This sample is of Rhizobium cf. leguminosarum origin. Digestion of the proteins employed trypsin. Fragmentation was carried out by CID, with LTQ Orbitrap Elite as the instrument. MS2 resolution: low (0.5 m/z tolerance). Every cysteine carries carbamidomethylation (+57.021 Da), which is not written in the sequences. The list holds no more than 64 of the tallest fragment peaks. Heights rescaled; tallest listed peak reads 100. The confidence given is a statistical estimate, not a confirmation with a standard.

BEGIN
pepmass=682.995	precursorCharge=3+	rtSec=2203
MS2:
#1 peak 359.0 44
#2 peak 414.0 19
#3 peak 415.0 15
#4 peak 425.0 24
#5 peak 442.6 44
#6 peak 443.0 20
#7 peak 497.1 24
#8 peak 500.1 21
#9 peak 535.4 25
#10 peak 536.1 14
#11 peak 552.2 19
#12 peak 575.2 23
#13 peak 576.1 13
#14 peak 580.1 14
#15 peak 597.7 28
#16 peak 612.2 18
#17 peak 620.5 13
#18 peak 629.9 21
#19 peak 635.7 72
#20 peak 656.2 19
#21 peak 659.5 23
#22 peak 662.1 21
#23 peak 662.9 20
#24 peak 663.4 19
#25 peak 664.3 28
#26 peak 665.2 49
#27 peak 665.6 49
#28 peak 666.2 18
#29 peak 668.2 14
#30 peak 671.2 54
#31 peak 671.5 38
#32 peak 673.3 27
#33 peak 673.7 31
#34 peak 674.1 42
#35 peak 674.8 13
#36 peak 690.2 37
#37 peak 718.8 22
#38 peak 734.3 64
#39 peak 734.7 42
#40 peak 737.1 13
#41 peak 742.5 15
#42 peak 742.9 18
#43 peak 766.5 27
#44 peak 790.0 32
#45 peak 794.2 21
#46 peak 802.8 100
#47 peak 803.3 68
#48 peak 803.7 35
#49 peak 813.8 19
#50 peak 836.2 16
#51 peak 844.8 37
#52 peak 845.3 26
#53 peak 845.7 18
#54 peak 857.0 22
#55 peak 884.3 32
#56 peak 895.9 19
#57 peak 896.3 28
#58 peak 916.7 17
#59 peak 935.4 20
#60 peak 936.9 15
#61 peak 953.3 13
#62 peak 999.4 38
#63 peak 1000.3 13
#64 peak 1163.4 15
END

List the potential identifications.
1. AANWHVQQIDGHDTDAIR (confidence 99%)

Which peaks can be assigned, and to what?
y3 = 359.0, b4-H2O = 425.0, y8²⁺ = 442.6, y9²⁺ = 500.1, y5 = 575.2, b5 = 580.1, y15³⁺ = 597.7, y16³⁺ = 635.7, y17³⁺ = 659.5, y6-NH3 = 673.3, y6 = 690.2, y13²⁺ = 734.3, y14²⁺ = 802.8, b15²⁺ = 844.8, y8 = 884.3, y15²⁺ = 896.3, b8 = 935.4, b17²⁺ = 936.9, y16²⁺ = 953.3, y9 = 999.4, y9+i = 1000.3, b10 = 1163.4

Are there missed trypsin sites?
No.

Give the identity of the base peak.
m/z 802.8 is labelled y14²⁺, which refers to the last 14 residues (HVQQIDGHDTDAIR), charge 2+.

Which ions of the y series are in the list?
y3, y5, y6, y8, y9, y13, y14, y15, y16 and y17.

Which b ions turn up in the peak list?
b5, b8, b10, b15 and b17.